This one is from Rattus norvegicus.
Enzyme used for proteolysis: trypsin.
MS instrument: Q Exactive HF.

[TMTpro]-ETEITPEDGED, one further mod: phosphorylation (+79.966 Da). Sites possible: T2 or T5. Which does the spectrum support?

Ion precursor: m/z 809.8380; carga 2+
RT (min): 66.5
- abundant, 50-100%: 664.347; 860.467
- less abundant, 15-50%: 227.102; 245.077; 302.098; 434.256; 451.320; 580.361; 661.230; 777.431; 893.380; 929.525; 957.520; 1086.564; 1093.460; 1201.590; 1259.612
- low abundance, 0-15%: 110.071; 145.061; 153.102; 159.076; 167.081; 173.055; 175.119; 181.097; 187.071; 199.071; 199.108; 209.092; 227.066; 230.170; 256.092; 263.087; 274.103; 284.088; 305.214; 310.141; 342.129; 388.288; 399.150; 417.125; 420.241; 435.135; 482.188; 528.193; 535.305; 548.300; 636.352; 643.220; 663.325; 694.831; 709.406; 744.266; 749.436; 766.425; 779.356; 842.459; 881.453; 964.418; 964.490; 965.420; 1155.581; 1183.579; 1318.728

The modification is on T5: [TMTpro]-ETEIT[Phospho]PEDGED. Supporting ion data: b2 at 535.305, b3 at 664.347 and b4 at 777.431. Fit: T5, not T2.

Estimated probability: 99%
Fragment matches: 145.061 (DG-CO internal) | 159.076 (GE-CO internal) | 173.055 (DG internal) | 187.071 (GE internal) | 199.108 (PE-CO internal) | 209.092 (PE-H2O internal) | 227.102 (PE internal) | 245.077 (y2-H2O) | 263.087 (y2) | 302.098 (y3-H2O) | 305.214 (cleaved tag) | 342.129 (PED internal) | 399.150 (PEDG internal) | 417.125 (y4-H2O) | 434.256 (b1) | 435.135 (y4) | 528.193 (PEDGE internal) | 535.305 (b2) | 636.352 (a3) | 643.220 (y6-H2O) | 661.230 (y6) | 664.347 (b3) | 744.266 (y7-H3PO4) | 749.436 (a4) | 777.431 (b4) | 860.467 (b5-H3PO4) | 957.520 (b6-H3PO4) | 1086.564 (b7-H3PO4) | 1201.590 (b8-H3PO4)